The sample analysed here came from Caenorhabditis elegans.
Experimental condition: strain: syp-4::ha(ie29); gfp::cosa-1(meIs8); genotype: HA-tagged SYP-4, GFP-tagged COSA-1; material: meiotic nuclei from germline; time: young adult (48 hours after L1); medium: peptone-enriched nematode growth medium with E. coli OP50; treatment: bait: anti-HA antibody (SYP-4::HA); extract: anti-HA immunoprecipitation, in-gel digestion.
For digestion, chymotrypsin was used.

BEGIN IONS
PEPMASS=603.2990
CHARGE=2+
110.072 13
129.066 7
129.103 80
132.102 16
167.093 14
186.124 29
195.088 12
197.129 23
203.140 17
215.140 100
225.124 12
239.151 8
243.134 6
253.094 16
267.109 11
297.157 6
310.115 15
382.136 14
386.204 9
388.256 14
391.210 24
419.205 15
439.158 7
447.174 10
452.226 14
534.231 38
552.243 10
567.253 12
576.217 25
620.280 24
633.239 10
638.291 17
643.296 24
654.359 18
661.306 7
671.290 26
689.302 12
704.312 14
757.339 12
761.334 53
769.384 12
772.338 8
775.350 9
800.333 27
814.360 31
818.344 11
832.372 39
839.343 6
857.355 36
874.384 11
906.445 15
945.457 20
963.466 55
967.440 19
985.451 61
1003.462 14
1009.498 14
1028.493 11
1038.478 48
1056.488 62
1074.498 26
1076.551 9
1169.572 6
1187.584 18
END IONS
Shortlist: {"EIGHDHEGKAL": 0.99}
Mods: none; Mass error: -0.2 ppm; Matched intensity: 59%; Bond coverage: 9 of 10; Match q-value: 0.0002; Termini: one end was not made by the enzyme; Stretches of unproven order: G8-K9
Assignments: 215.14 -> a2, 1056.49 -> b10-H2O, 985.45 -> b9-H2O, 963.47 -> y9, 534.23 -> b5-H2O, 857.36 -> b8-H2O, 186.12 -> int. GK, 800.33 -> b7-H2O, 671.29 -> b6-H2O, 1074.50 -> b10, 945.46 -> y9-H2O, 654.36 -> y6, 203.14 -> y2, 253.09 -> int. HD, 132.10 -> y1, 419.21 -> b4-H2O, 906.45 -> y8, 310.12 -> int. GHD, 452.23 -> int. HEGK, 382.14 -> int. DHE, 167.09 -> int. GH-CO, 388.26 -> y4, 1003.46 -> b9, 110.07 -> immonium H, 195.09 -> int. GH, 689.30 -> b6, 225.12 -> b2-H2O, 769.38 -> y7, 267.11 -> int. HE, 818.34 -> b7, 447.17 -> int. GHDH, 552.24 -> b5, 1076.55 -> y10, 386.20 -> int. EGKA, 661.31 -> a6, 439.16 -> int. DHEG, 243.13 -> b2